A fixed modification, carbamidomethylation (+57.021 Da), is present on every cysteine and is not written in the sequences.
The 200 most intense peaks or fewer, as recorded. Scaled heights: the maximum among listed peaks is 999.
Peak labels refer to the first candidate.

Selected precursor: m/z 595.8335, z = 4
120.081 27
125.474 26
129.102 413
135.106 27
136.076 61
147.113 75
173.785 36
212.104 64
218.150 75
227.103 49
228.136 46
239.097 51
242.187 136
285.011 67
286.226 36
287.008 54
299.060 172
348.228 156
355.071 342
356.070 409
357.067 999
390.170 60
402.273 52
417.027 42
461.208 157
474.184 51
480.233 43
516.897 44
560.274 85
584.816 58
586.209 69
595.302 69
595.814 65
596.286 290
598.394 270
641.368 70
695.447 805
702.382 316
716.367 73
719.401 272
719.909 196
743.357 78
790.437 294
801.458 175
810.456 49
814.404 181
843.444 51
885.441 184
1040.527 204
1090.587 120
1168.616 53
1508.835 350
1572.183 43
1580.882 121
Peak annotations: y1 +K 147.113 | y2 +A 218.150 | y4 +AL 402.273 | y6 +PV 598.394 | y7 +P 695.447 | y7++ 348.228 | y10 +N[Deamidated]DD 1040.527 | y11 +K 1168.616 | y11++ 584.816 | y14++ +GVL 719.401 | y15 +A 1508.835 | y16++ +A 790.437 | b2 +LK 242.187 | b6 702.382 | b7 +V 801.458 | b16++ 843.444 | y1-H2O 129.102 | int(PE) 227.103 | int(AGV) 228.136 | int(KN[Deamidated]DD) 474.184 | int(PEYAV) 560.274 | immonium Y 136.076 | y14++ 13C 719.909
Best candidate: LKPEYAVAAGVLKN[Deamidated]DDPPVALAK (good)
Mods: deamidation on N14
Chemical formula: C109H178N26O33
Precursor neutral mass: 2379.305 Da

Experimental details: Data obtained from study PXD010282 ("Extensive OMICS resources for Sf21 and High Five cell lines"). The study covers Spodoptera frugiperda and Trichoplusia ni. Experimental condition: strain: High Five; material: cells; extract: tryptic peptides, high pH reversed-phase prefractionated; method: MaxQuant Andromeda peak list, HCD FTMS. enzyme=trypsin. Fragment peaks have been charge-reduced to 1+ wherever their charge could be determined.